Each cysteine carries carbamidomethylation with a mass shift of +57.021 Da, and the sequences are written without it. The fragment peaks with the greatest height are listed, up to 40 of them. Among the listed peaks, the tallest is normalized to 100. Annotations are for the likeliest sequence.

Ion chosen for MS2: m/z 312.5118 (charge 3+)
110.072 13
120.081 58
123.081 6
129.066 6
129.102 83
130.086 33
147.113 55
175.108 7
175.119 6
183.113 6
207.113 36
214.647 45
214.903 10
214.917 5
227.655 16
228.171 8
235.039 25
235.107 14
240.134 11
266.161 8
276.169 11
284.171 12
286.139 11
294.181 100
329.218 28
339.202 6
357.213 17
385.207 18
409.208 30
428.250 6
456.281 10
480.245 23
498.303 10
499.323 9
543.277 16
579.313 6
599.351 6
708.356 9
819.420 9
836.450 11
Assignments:
147.11  y1 +K
294.18  y2 +F
409.21  y3 +D
480.25  y4 +A
579.31  y5 +V
708.36  y6 +E
836.45  y7 +K
228.17  b2 +VK
357.21  b3 +E
456.28  b4 +V
129.10  y1-H2O
130.09  y1-NH3
276.17  y2-H2O
819.42  y7-NH3
339.20  b3-H2O
329.22  a3
286.14  int. VAD
428.25  int. KEVA
120.08  F immonium
Peptide: VKEVADFK
Est. probability: 99%
Runners-up: nothing close
Error: +1.3 ppm
Matched intensity: 64%
Cleavages seen: 7 of 7
Order not fixed by the main ion series: none

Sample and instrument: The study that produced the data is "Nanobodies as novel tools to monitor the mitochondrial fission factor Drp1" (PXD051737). The sample was sourced from Homo sapiens. Conditions of this sample: strain: U2OS; material: cell lysate pull-down (bound fraction); extract: nanotrap immunoprecipitation. The proteins underwent trypsin digestion. Data acquired on Q Exactive HF. Note that fragments of known charge are reported as if singly charged.